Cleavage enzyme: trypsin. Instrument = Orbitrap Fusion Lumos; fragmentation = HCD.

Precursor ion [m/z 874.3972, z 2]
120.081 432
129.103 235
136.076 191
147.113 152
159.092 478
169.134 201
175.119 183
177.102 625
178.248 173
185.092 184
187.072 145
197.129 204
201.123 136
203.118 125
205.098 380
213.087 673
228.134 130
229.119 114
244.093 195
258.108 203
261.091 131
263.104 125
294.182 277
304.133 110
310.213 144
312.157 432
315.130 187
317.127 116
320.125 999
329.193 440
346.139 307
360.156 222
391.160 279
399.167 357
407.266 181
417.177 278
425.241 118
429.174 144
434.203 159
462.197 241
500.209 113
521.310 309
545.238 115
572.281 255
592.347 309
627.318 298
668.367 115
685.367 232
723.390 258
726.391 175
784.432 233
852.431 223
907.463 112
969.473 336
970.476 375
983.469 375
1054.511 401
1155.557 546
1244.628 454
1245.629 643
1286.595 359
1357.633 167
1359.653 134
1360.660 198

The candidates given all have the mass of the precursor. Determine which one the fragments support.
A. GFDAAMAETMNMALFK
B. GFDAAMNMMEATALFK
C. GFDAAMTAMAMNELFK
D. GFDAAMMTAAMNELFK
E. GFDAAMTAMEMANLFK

E = GFDAAMTAMEMANLFK.

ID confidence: 99%
Peaks accounted for: 120.08 immonium F | 129.10 y1-H2O+ | 147.11 y1+ | 177.10 a2+ | 205.10 b2+ | 258.11 int. DAA | 294.18 y2+ | 304.13 int. AMT | 317.13 int. MAN | 320.13 b3+ | 391.16 b4+ | 407.27 y3+ | 434.20 a5+ | 462.20 b5+ | 521.31 y4+ | 592.35 y5+ | 723.39 y6+ | 852.43 y7+ | 983.47 y8+ | 1054.51 y9+ | 1155.56 y10+ | 1286.60 y11+ | 1357.63 y12+